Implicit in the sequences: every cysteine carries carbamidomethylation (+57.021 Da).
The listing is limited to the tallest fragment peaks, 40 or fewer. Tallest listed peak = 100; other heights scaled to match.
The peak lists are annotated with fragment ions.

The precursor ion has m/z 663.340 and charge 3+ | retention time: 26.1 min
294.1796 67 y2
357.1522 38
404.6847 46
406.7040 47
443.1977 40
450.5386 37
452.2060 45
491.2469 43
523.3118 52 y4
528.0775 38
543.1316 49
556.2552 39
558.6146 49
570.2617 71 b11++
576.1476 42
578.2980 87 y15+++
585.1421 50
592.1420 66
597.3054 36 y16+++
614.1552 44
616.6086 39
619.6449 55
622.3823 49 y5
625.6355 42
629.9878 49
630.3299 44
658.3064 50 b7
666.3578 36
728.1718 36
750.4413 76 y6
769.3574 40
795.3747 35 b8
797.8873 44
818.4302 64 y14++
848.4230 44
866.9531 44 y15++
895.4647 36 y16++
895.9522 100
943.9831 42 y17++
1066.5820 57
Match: TPGPAAYHQTDVQVTKFK
Chance of being right: 99%
Other contenders: -
Neutral mass: 1986.998 Da

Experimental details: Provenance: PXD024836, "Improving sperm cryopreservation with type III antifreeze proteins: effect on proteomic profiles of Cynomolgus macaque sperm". Conditions of this sample: organism: Macaca fascicularis; material: sperm. Peptides were generated by digestion with trypsin. Instrument for these spectra: timsTOF Pro.